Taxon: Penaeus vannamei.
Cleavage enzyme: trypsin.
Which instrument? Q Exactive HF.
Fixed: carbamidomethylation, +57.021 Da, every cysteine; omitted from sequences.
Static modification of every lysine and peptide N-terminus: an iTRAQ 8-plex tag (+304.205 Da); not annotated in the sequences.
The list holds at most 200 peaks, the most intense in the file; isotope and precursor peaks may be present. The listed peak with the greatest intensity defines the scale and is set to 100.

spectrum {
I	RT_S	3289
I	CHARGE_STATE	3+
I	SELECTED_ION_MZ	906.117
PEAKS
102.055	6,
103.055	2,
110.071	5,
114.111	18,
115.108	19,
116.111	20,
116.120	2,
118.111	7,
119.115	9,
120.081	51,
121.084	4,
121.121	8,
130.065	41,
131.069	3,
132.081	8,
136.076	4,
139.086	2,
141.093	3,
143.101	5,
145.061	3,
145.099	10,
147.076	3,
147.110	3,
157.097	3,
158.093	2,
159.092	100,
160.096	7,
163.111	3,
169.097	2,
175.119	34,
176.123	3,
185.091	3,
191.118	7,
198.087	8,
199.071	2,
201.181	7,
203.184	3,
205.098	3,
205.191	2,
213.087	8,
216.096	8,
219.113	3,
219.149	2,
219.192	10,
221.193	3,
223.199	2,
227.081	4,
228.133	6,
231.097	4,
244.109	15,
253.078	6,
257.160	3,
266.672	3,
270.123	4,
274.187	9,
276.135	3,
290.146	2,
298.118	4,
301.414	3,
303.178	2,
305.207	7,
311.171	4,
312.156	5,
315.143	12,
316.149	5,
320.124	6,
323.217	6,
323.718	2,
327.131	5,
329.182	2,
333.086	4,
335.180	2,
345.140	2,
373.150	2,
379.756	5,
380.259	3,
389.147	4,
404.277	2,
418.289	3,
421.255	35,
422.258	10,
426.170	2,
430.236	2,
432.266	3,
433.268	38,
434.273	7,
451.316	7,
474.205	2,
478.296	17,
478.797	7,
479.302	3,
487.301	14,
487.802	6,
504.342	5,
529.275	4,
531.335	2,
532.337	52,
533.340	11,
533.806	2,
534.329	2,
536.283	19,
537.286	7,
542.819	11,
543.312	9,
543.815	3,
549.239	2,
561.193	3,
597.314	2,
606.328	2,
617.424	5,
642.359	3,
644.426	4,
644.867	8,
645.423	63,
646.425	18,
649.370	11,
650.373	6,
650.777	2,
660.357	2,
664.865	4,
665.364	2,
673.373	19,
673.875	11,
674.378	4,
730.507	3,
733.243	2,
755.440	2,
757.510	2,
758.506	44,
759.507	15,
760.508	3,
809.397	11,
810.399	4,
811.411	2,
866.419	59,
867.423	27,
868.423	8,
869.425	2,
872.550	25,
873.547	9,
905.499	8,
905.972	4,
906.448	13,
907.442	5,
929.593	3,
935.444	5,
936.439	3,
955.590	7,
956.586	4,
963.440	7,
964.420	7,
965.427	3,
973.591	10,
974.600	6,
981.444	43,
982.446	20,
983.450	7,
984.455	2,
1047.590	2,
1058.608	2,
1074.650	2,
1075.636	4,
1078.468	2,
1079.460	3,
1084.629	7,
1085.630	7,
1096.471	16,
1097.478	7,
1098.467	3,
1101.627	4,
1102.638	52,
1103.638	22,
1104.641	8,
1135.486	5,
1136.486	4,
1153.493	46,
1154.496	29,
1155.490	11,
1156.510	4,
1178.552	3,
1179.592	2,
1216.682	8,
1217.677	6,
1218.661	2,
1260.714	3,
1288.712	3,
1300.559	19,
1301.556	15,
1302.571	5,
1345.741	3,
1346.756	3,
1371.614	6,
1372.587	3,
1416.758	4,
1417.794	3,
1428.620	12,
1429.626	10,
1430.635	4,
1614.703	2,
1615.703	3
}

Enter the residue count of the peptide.
The peptide has 21 residues.

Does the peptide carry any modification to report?
Yes, the peptide has deamidation on N14.

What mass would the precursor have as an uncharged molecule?
2715.329 Da; that is (m/z − 1.00728) times 3.

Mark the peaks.
  175.119 y1 +R
  274.187 y2 +V
  421.255 y3 +F
  536.283 y4 +D
  649.370 y5 +L
  809.397 y6 +C
  866.419 y7 +G
  981.444 y8 +N[+0.9840]
  1096.471 y9 +D
  1153.493 y10 +G
  1300.559 y11 +F
  1428.620 y13 +GA
  1614.703 y14 +W
  433.268 b1 +Q
  532.337 b2 +V
  645.423 b3 +I
  758.506 b4 +I
  872.550 b5 +N
  973.591 b6 +T
  1102.638 b7 +E
  1288.712 b8 +W
  1345.741 b9 +G
  158.093 y1-NH3
  257.160 y2-NH3
  963.440 y8-H2O
  964.420 y8-NH3
  1078.468 y9-H2O
  1135.486 y10-H2O
  955.590 b6-H2O
  1084.629 b7-H2O
  504.342 a2
  617.424 a3
  730.507 a4
  1074.650 a7
  191.118 internal AF-CO
  198.087 internal NT-H2O
  205.098 internal FG
  213.087 internal TE-H2O
  216.096 internal NT
  219.113 internal AF
  228.133 internal IN
  231.097 internal TE
  244.109 internal WG
  276.135 internal GAF
  311.171 internal INT-H2O
  315.143 internal WGA
  320.124 internal FGD
  327.131 internal NTE-H2O
  329.182 internal INT
  333.086 internal N[+0.9840]GC
  345.140 internal NTE
  373.150 internal EWG
  389.147 internal CLD
  102.055 E immonium
  159.092 W immonium
  114.111 reporter ion
  115.108 reporter ion
  116.111 reporter ion
  116.120 reporter ion
  118.111 reporter ion
  119.115 reporter ion
  121.121 reporter ion
  160.096 W immonium isotope
  176.123 y1 isotope
  316.149 internal WGA isotope
  422.258 y3 isotope
  434.273 b1 isotope
  533.340 b2 isotope
  537.286 y4 isotope
  646.425 b3 isotope
  650.373 y5 isotope
  759.507 b4 isotope
  760.508 b4 2nd isotope
  810.399 y6 isotope
  867.423 y7 isotope
  868.423 y7 2nd isotope
  869.425 y7 3rd isotope
  873.547 b5 isotope
  956.586 b6-H2O isotope
  965.427 y8-NH3 isotope
  974.600 b6 isotope
  982.446 y8 isotope
  983.450 y8 2nd isotope
  984.455 y8 3rd isotope
  1085.630 b7-H2O isotope
  1097.478 y9 isotope
  1103.638 b7 isotope
  1104.641 b7 2nd isotope
  1136.486 y10-H2O isotope
  1154.496 y10 isotope
  1155.490 y10 2nd isotope
  1301.556 y11 isotope
  1429.626 y13 isotope
  1430.635 y13 2nd isotope
  1615.703 y14 isotope

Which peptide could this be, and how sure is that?
1. QVIINTEWGAFGDN[+0.9840]GCLDFVR (99%)

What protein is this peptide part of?
Phosphotransferase (C7M84_004517, A0A423TKA2), residues 237 to 257.